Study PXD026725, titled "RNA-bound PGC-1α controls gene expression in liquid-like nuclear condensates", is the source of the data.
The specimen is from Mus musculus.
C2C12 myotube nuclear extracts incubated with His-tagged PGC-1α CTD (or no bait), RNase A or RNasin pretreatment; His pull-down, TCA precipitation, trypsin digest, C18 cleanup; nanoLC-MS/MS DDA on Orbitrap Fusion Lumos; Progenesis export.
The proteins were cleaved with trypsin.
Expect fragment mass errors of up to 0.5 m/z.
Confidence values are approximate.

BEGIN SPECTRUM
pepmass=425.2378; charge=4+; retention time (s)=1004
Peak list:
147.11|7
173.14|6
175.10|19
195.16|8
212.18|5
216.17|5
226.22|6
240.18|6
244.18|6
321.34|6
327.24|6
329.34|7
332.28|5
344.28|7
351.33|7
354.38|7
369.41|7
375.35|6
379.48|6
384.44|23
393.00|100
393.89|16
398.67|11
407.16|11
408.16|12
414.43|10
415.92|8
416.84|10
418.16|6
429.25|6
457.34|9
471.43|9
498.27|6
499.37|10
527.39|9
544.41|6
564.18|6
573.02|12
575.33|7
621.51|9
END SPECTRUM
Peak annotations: 393.00 y7 2+, 573.02 y11 2+, 414.43 b8 2+, 621.51 y12 2+, 457.34 b4, 147.11 y1, 344.28 b3, 544.41 y10 2+, 327.24 b3-NH3, 429.25 y4, 216.17 b2, 332.28 y3
Putative peptide: KSQLPGSESARKPGQK
Match confidence: 0.99
Modifications: none
Formula: C71H124N24O24
Bond coverage: 10 of 15
From protein: Hepatoma-derived growth factor-related protein 2 (Hdgfl2, Q3UMU9)
Protein positions: 411-426
Precursor neutral mass: 1696.922 Da
Order taken from the database: K1-S2, S7-E8, A10-K12, G14-Q15